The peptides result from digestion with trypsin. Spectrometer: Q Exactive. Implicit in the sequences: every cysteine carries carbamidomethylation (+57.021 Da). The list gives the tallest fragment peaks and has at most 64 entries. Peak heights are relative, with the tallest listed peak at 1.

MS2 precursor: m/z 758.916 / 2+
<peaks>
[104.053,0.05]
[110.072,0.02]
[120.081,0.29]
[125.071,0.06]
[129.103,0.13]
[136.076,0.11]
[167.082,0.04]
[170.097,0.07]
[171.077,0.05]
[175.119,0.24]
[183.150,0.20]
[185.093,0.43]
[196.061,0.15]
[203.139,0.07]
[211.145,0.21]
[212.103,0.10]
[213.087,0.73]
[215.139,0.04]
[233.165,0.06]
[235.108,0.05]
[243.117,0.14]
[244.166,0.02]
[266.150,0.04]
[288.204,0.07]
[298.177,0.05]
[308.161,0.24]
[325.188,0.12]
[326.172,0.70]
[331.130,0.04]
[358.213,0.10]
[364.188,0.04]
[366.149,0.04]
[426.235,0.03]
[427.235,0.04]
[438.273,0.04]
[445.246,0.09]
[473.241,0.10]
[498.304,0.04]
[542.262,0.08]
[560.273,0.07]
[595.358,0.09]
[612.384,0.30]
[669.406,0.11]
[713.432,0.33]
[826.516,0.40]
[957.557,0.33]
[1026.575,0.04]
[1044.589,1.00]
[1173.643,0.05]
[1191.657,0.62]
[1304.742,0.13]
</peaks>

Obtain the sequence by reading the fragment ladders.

At charge 2+, a precursor m/z of 758.916 gives a neutral mass of 1515.817 Da.

y ladder from the C-terminus, baseline water + proton = 19.018:
y1 175.119: +156.101 = R
y2 288.204: +113.085 = L/I
y 612.384: +324.180 = an unread stretch
y 713.432: +101.048 = T
y 826.516: +113.084 = L/I
y 957.557: +131.041 = M
y 1044.589: +87.032 = S
y 1191.657: +147.068 = F
y 1304.742: +113.085 = L/I
Gap from the last y ion to MH+: 212.08 = possibly D + P (order not shown)

b series, read from the N-terminus, starting from a proton (1.007):
b2 213.087: +212.080 = possibly D + P (order not shown)
b3 326.172: +113.085 = L/I
b4 473.241: +147.069 = F
b5 560.273: +87.032 = S

From these steps alone: (212.080 Da)LFSMLT(324.180 Da)LR. Mass does not tell L from I, so L stands for either.

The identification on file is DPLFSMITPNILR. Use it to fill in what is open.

212.080 = DP (calculated 212.080)
324.180 = PNI (calculated 324.180)
Total: 1515.812 Da calculated, 1515.817 Da from the precursor.

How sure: almost certain, 99%
Assigned peaks: 104.053 M immonium, 120.081 F immonium, 175.119 y1+, 183.150 int. PL-CO, 185.093 a2+, 211.145 int. PL, 212.103 int. PN, 213.087 b2+, 215.139 int. IT, 235.108 int. FS, 288.204 y2+, 298.177 a3+, 308.161 b3-H2O+, 325.188 int. PNI, 326.172 b3+, 358.213 int. PLF, 366.149 int. FSM, 426.235 int. ITPN, 438.273 int. PNIL, 445.246 a4+, 473.241 b4+, 498.304 y4-NH3+, 542.262 b5-H2O+, 560.273 b5+, 595.358 y5-NH3+, 612.384 y5+, 713.432 y6+, 826.516 y7+, 957.557 y8+, 1026.575 y9-H2O+, 1044.589 y9+, 1173.643 y10-H2O+, 1191.657 y10+, 1304.742 y11+